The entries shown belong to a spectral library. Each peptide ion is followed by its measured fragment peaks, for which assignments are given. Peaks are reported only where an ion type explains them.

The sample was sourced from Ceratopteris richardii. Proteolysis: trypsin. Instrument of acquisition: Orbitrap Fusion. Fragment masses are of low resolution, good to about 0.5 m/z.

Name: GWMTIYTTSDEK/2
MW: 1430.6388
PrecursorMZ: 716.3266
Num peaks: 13
458.14 15 b4-H2O
476.17 10 b4
478.25 10 y4
579.32 9 y5
680.32 36 y6
707.47 100 parent-H2O++
752.33 9 b6
825.38 10 y7-H2O or a7
843.44 79 y7
844.40 27 y7 isotope
956.41 26 y8
1023.36 10 b9-H2O
1057.50 27 y9
Chance of being right: 0.99

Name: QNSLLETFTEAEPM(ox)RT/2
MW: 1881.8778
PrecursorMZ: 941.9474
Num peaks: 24
426.18 16 b4-NH3
520.17 100 y4
521.21 22 y4 isotope
649.33 43 y5
650.27 15 y5 isotope
720.34 28 y6
849.40 16 y7
850.58 8 y7 isotope
882.38 15 b15++
915.51 9 b8-H2O
932.84 48 parent-H2O++
1017.47 11 b9-NH3
1097.41 25 y9
1098.47 18 y9 isotope
1198.50 43 y10
1199.56 32 y10 isotope
1234.62 8 b11
1327.54 51 y11
1328.51 27 y11 isotope
1363.61 46 b12
1364.59 44 b12 isotope
1440.49 16 y12
1640.65 9 y14
1641.82 8 y14 isotope
Chance of being right: 0.99

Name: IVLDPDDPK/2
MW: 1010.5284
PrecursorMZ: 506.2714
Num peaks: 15
185.23 12 a2
213.12 19 b2
244.16 11 y2
326.26 6 b3
441.31 6 b4
442.41 1 b4 isotope
497.07 18 parent-H2O++
571.19 14 y5
572.20 5 y5 isotope
686.29 13 y6
768.30 24 b7
769.34 8 b7 isotope
799.30 100 y7
800.35 29 y7 isotope
898.47 2 y8
Chance of being right: 0.99

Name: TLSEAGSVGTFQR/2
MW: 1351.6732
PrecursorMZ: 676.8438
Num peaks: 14
450.17 11 y3
484.17 8 b5-H2O
551.24 18 y4
559.04 12 b6
569.64 30 y11++
608.13 40 y5
667.39 100 parent-H2O++
707.12 14 y6
745.35 10 b8
851.30 22 y8
922.21 17 y9
923.18 9 y9 isotope
1138.29 14 y11
1139.26 10 y11 isotope
Chance of being right: 0.99